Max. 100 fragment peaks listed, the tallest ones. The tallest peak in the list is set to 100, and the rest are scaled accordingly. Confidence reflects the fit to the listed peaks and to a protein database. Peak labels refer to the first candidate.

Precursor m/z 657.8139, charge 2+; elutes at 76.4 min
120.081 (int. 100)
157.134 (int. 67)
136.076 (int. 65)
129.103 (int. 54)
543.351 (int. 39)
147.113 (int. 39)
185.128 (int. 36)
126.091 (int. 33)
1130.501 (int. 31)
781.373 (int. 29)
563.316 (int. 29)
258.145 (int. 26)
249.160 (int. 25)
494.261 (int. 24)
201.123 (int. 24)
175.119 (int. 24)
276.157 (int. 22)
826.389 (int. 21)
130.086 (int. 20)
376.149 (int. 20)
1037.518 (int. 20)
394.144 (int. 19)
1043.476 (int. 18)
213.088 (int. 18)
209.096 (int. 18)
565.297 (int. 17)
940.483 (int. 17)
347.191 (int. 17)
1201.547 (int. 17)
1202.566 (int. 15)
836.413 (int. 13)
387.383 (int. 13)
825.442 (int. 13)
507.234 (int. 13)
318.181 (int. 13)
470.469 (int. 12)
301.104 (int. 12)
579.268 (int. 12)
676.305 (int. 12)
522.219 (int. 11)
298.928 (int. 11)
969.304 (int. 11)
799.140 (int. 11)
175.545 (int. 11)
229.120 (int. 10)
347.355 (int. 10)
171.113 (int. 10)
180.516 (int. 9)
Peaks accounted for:
  147.113 y1+ +K
  276.157 y2+ +E
  347.191 y3+ +A
  494.261 y4+ +F
  565.297 y5+ +A
  781.373 y7+ +TD
  1043.476 y9+ +DF
  1130.501 y10+ +S
  1201.547 y11+ +A
  185.128 b2+ +IA
  129.103 y1-H2O+
  130.086 y1-NH3+
  258.145 y2-H2O+
  157.134 a2+
  120.081 Imm-F
Peptide matches:
1. IASDFTDAFAEK | very strong, 99%
PTMs: none; Chemical formula: C59H87N13O21; Calculated mass: 1313.6139 Da; Precursor mass error: -0.5 ppm; Bonds covered: 9 of 11; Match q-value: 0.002; Residues whose order the peaks leave open: D4-F5, T6-D7

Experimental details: The sample: organism: Clostridium kluyveri-dominated enrichment culture; material: cell pellet; medium: mineral medium. The proteins had been digested by trypsin. MS2 spectra: HCD, acquired on Q Exactive.